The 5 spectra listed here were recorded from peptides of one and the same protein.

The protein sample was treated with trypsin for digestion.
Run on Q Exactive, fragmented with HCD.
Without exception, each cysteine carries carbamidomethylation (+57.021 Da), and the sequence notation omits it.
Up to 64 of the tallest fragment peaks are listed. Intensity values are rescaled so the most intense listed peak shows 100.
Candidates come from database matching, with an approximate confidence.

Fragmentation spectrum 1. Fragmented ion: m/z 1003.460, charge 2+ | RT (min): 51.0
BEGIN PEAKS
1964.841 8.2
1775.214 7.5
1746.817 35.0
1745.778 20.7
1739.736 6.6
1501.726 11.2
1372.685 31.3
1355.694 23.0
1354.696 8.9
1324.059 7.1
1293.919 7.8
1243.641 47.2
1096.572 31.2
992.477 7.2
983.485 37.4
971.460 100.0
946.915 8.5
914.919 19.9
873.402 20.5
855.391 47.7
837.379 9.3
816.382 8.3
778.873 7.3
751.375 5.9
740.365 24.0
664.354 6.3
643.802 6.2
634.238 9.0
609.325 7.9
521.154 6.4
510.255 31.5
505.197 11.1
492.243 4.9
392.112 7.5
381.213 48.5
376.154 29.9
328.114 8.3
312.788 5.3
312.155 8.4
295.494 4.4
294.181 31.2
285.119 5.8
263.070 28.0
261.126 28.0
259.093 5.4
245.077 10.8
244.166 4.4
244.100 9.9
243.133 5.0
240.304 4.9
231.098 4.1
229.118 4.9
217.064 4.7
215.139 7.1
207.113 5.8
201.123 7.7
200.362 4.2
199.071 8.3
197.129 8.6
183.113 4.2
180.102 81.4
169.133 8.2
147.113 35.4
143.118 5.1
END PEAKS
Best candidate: IM(+15.99)DEEEFLKDMVESFK, probability 99%
Interpreted peaks: 147.113 y1+ | 197.129 b2-CH4SO+ | 201.123 int VE-CO | 229.118 int VE | 231.098 int EE-CO | 245.077 int DE | 259.093 int EE | 261.126 b2+ | 263.070 int M(+15.99)D | 294.181 y2+ | 312.155 b3-CH4SO+ | 376.154 b3+ | 381.213 y3+ | 392.112 int M(+15.99)DE | 492.243 y8++ | 505.197 b4+ | 510.255 y4+ | 521.154 int M(+15.99)DEE | 609.325 y5+ | 634.238 b5+ | 740.365 y6+ | 837.379 y7-H2O+ | 855.391 y7+ | 873.402 y14++ | 914.919 y15-CH4SO++ | 946.915 y15++ | 971.460 parent-CH4SO++ | 983.485 y8+ | 1096.572 y9+ | 1243.641 y10+ | 1372.685 y11+ | 1501.726 y12+ | 1745.778 y14+

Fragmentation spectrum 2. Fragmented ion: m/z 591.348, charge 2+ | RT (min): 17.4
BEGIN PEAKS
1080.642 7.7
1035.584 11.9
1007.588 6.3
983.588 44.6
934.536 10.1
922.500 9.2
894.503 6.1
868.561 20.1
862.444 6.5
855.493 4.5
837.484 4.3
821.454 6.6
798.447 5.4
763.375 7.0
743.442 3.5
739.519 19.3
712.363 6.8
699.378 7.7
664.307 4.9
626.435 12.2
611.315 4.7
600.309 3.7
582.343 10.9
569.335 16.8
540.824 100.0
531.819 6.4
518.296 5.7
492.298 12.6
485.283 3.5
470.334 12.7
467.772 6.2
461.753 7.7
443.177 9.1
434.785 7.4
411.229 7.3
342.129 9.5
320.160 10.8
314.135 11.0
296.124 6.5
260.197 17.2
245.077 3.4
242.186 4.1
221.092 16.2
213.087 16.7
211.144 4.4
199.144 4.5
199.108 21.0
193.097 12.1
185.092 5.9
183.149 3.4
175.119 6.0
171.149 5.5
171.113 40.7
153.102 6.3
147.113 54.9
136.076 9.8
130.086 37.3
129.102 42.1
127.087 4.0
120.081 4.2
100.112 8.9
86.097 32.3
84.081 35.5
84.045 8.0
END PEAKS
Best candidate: TPDEIRPLLK, probability 99%
Interpreted peaks: 84.045 Imm-E-H2O | 84.081 Imm-K-NH3 | 86.097 Imm-L/I | 129.102 y1-H2O+ | 130.086 y1-NH3+ | 147.113 y1+ | 171.113 a2+ | 183.149 int PL-CO | 185.092 int PD-CO | 199.108 b2+ | 211.144 int PL | 213.087 int PD | 242.186 y2-H2O+ | 245.077 int DE | 260.197 y2+ | 296.124 b3-H2O+ | 314.135 b3+ | 342.129 int PDE | 434.785 y7++ | 443.177 b4+ | 461.753 b8++ | 470.334 y4+ | 492.298 y8++ | 518.296 b9++ | 531.819 y9-H2O++ | 540.824 y9++ | 582.343 parent-H2O++ | 611.315 int PDEIR | 626.435 y5+ | 712.363 b6+ | 739.519 y6+ | 868.561 y7+ | 894.503 a8+ | 922.500 b8+ | 983.588 y8+ | 1007.588 a9+ | 1035.584 b9+ | 1080.642 y9+

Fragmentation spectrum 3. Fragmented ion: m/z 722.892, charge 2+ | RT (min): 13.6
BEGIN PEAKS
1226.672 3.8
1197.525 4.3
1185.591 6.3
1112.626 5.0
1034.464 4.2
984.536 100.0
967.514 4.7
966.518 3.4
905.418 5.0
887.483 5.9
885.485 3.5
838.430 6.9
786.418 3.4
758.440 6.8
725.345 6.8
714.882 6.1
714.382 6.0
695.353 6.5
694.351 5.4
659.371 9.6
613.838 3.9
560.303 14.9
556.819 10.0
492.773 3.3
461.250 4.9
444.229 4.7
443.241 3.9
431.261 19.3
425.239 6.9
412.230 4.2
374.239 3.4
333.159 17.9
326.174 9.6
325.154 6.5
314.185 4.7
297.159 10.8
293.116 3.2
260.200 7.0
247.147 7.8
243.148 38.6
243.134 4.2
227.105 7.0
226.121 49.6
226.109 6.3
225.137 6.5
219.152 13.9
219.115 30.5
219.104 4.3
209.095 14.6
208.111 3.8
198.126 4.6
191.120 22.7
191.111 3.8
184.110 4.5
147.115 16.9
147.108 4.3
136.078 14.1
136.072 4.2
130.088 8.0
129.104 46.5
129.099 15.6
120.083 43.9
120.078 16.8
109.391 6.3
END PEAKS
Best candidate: FANKPEVVEGNIK, probability 99%
Interpreted peaks: 120.083 Imm-F | 130.088 y1-NH3+ | 147.115 y1+ | 191.120 a2+ | 219.115 b2+ | 260.200 y2+ | 333.159 b3+ | 374.239 y3+ | 425.239 int PEVV | 431.261 y4+ | 443.241 b8++ | 444.229 b4-NH3+ | 461.250 b4+ | 492.773 y9++ | 556.819 y10++ | 560.303 y5+ | 613.838 y11++ | 659.371 y6+ | 714.382 parent-NH3++ | 714.882 parent-NH3++ 13C | 758.440 y7+ | 786.418 b7+ | 885.485 b8+ | 887.483 y8+ | 966.518 y9-H2O+ | 967.514 y9-NH3+ | 984.536 y9+ | 1112.626 y10+ | 1185.591 b11+ | 1226.672 y11+

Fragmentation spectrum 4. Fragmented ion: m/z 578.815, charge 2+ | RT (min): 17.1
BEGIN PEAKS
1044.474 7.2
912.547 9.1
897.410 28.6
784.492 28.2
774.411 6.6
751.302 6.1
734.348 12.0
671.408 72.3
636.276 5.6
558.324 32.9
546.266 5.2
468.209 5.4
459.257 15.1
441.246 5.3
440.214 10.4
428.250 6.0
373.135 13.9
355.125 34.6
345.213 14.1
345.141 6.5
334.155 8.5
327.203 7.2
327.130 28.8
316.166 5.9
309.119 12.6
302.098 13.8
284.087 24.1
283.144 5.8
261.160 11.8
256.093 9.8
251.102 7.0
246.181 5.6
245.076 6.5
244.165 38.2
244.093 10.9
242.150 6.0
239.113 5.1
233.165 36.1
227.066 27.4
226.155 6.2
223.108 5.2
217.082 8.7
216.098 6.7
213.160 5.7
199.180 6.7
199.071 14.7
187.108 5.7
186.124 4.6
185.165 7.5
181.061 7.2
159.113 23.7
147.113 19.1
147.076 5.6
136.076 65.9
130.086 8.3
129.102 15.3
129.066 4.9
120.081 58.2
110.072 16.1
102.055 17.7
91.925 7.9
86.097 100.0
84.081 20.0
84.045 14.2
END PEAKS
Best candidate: EDGAIIVNTPK, probability 99%
Interpreted peaks: 84.045 Imm-E-H2O | 84.081 Imm-K-NH3 | 86.097 Imm-L/I | 102.055 a1+ | 129.066 int GA | 129.102 y1-H2O+ | 130.086 y1-NH3+ | 147.113 y1+ | 185.165 int IV-CO | 213.160 int IV | 216.098 int NT | 217.082 a2+ | 226.155 y2-H2O+ | 227.066 b2-H2O+ | 242.150 int GAI | 244.093 int DGA | 244.165 y2+ | 245.076 b2+ | 284.087 b3-H2O+ | 302.098 b3+ | 327.203 y3-H2O+ | 345.141 a4+ | 345.213 y3+ | 355.125 b4-H2O+ | 373.135 b4+ | 428.250 int IVNT | 441.246 y4-H2O+ | 459.257 y4+ | 468.209 b5-H2O+ | 558.324 y5+ | 671.408 y6+ | 784.492 y7+ | 912.547 y9+

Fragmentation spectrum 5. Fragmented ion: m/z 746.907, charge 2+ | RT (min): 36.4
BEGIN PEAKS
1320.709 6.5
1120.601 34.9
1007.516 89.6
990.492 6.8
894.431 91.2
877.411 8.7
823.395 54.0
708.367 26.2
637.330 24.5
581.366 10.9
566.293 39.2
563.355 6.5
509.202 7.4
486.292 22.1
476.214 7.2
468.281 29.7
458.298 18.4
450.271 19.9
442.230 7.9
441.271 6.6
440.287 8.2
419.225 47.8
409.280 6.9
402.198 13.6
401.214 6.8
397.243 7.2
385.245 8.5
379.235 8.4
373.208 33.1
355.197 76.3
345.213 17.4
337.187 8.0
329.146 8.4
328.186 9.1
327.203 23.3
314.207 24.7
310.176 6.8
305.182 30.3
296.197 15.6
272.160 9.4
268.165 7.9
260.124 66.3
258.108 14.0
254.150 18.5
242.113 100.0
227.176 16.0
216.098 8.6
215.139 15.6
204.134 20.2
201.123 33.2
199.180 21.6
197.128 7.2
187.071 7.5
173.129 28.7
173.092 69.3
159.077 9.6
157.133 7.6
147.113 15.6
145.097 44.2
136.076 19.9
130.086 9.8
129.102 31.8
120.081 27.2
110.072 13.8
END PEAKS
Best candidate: TASLLLADAAFNTGK, probability 99%
Interpreted peaks: 120.081 Imm-F | 129.102 y1-H2O+ | 130.086 y1-NH3+ | 145.097 a2+ | 147.113 y1+ | 159.077 int AS | 173.092 b2+ | 173.129 int SL-CO | 187.071 int AD | 199.180 int LL-CO | 201.123 int SL | 204.134 y2+ | 216.098 int NT | 227.176 int LL | 242.113 b3-H2O+ | 254.150 int ASL-H2O | 258.108 int ADA | 260.124 b3+ | 272.160 int ASL | 296.197 int SLL-H2O | 305.182 y3+ | 314.207 int SLL | 329.146 int ADAA | 345.213 a4+ | 355.197 b4-H2O+ | 373.208 b4+ | 385.245 int ASLL | 401.214 y4-H2O+ | 402.198 y4-NH3+ | 419.225 y4+ | 458.298 a5+ | 468.281 b5-H2O+ | 486.292 b5+ | 566.293 y5+ | 581.366 b6-H2O+ | 637.330 y6+ | 708.367 y7+ | 823.395 y8+ | 877.411 y9-NH3+ | 894.431 y9+ | 990.492 y10-NH3+ | 1007.516 y10+ | 1120.601 y11+ | 1320.709 y13+

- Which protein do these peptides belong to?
  Pyruvate/ketoisovalerate oxidoreductase, gamma subunit (Cthe_2390, A3DI13, Acetivibrio thermocellus).

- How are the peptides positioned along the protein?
  TASLLLADAAFNTGK (19-33), EDGAIIVNTPK (92-102), TPDEIRPLLK (103-112), IMDEEEFLKDMVESFK (150-165), FANKPEVVEGNIK (168-180).

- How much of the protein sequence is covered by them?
  The covered part amounts to 65 of 192 residues (34%).